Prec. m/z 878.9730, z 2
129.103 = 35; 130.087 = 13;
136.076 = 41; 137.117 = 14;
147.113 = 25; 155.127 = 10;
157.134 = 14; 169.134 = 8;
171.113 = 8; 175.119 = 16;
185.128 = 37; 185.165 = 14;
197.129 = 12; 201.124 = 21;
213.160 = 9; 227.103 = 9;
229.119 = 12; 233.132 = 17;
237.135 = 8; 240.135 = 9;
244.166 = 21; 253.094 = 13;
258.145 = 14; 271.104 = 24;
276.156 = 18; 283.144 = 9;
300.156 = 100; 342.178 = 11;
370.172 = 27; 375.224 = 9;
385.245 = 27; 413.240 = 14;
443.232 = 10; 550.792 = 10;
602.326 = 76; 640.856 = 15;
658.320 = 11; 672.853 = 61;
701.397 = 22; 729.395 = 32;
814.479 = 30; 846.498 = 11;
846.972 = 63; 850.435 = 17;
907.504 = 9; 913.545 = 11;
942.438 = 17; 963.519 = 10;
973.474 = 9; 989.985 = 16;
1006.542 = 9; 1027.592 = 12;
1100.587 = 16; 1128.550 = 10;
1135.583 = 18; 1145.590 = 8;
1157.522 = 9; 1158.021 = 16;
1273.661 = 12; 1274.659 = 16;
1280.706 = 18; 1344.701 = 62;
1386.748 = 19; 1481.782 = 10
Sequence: ALDIPFHLLM[Oxidation]GSAVEK
Posterior probability: 99%
Competing matches: none found
PTMs: oxidation on M10
Chemical formula: C80H129N19O23S
Matched intensity: 49%
Bond coverage: 9 of 15
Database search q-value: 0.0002
Protein match: Deoxyribodipyrimidine photo-lyase (phr, Q24443)
Location: 266-281
Measured neutral mass: 1755.931 Da
Ion assignments: 129.103 -> y1-H2O; 130.087 -> y1-NH3; 147.113 -> y1; 157.134 -> a2; 185.128 -> b2; 258.145 -> y2-H2O; 276.156 -> y2; 300.156 -> b3; 375.224 -> y3; 385.245 -> a4; 413.240 -> b4; 550.792 -> y10^2; 640.856 -> y12-CH4SO^2; 672.853 -> y12^2; 729.395 -> y13^2; 846.972 -> precursor-CH4SO^2; 850.435 -> y8; 907.504 -> b8; 963.519 -> y9; 1100.587 -> y10; 1280.706 -> y12-CH4SO; 1344.701 -> y12; 1481.782 -> b14

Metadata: Sampled organism(s): Drosophila melanogaster. Recorded for this sample: strain: S2R+; material: cells; silac mix: Hakai knockdown (heavy) vs lacZ control knockdown (light), forward. Proteins were subjected to digestion with trypsin. Setup: Q Exactive Plus, HCD.